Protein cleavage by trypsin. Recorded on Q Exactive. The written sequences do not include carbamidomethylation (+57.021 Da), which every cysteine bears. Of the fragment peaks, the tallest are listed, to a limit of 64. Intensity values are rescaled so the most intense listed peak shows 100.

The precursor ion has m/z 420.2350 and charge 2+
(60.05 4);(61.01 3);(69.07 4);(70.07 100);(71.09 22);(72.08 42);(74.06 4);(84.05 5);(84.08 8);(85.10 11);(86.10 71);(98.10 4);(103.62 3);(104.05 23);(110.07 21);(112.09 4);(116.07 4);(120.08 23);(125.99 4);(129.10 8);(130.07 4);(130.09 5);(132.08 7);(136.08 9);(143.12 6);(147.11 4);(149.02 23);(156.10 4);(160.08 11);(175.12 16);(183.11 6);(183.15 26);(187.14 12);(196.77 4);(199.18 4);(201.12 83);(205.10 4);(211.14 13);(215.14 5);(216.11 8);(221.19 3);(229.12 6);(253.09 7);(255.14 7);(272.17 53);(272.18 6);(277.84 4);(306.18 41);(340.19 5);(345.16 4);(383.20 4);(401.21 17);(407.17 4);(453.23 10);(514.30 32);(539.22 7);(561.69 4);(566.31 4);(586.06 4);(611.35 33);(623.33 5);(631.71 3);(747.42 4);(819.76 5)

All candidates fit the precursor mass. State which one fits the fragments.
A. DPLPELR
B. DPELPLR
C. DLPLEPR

Answer: C
Count the b and y ions that match: 2 for A, 1 for B and 7 for C.

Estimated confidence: confident, 99%
Peak identities:
| m/z | ion |
|---|---|
| 70.07 | imm(P) |
| 84.05 | imm(E-18) |
| 86.10 | imm(L/I) |
| 112.09 | imm(R-17) |
| 175.12 | y1 |
| 183.15 | int(LP-28) |
| 201.12 | a2 |
| 211.14 | int(LP) |
| 229.12 | b2 |
| 255.14 | y2-17 |
| 272.17 | y2 |
| 306.18 | y5^2 |
| 340.19 | int(PLE) |
| 383.20 | y3-18 |
| 401.21 | y3 |
| 514.30 | y4 |
| 611.35 | y5 |